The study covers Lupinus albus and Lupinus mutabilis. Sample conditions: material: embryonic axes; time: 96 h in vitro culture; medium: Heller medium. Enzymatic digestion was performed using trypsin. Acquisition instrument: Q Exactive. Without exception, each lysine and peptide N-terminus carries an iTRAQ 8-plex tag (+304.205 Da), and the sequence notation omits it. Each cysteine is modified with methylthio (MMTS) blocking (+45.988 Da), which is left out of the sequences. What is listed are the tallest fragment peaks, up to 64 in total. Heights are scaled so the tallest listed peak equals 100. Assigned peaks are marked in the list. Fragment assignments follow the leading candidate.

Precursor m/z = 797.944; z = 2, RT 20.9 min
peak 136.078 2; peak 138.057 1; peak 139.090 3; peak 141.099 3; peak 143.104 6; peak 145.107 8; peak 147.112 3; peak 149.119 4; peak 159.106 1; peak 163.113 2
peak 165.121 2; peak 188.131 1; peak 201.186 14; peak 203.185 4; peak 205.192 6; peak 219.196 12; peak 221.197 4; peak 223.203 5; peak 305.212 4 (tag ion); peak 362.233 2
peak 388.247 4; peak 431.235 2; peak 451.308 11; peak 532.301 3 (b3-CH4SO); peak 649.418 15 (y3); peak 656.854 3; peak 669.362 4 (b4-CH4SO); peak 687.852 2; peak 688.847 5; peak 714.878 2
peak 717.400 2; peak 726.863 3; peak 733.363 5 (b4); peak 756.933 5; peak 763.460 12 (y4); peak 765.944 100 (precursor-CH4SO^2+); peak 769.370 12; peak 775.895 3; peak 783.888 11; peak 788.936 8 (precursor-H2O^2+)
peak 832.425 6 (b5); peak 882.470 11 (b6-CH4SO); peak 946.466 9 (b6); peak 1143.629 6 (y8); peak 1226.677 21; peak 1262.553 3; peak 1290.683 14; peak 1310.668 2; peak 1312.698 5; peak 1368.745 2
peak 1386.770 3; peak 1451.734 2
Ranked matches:
#1 M[Oxidation]GSHVNPTK 99%
Backbone bonds with an ion: 4 of 8
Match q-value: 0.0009
Observed mass: 1593.873 Da